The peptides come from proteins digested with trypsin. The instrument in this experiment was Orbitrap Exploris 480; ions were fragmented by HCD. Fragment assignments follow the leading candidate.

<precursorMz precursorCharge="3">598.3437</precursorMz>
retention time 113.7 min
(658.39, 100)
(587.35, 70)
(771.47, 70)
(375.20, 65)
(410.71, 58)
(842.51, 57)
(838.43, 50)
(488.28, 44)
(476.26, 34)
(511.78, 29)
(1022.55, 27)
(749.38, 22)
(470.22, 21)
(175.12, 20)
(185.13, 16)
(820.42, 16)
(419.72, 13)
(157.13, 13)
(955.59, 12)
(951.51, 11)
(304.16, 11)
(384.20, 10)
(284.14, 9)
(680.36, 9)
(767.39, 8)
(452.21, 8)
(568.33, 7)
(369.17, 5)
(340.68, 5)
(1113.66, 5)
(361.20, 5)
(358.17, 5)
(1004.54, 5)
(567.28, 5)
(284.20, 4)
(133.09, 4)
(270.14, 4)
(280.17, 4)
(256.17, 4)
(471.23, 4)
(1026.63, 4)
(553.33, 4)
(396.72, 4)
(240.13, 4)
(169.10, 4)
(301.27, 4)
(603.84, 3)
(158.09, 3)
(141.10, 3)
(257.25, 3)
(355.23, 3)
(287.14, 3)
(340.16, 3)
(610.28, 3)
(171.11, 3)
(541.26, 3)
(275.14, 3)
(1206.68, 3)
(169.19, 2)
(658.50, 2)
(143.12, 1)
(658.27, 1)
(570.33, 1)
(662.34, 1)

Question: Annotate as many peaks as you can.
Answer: 141.10 a2, 143.12 internal AV-CO, 157.13 internal AL-CO, 158.09 y1-NH3, 169.10 b2, 171.11 internal AV, 175.12 y1, 185.13 internal AL, 240.13 b3, 256.17 internal ALA, 284.20 internal LAV, 287.14 y2-NH3, 304.16 y2, 355.23 internal ALAV, 358.17 y3-NH3, 369.17 b4, 375.20 y3, 452.21 b5-H2O, 470.22 b5, 488.28 y4, 553.33 internal PLSALA, 567.28 b6, 570.33 y5-NH3, 587.35 y5, 658.39 y6, 662.34 b7-H2O, 680.36 b7, 749.38 b8-H2O, 767.39 b8, 771.47 y7, 820.42 b9-H2O, 838.43 b9, 842.51 y8, 951.51 b10, 955.59 y9, 1004.54 b11-H2O, 1022.55 b11, 1026.63 y10, 1113.66 y11, 1206.68 b13

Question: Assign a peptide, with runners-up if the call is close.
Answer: PAAETPLSALALAVLAER
P(correct): 0.99

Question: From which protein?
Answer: Succinate semialdehyde dehydrogenase (Pden_2257, A1B4A5), residues 190 to 207.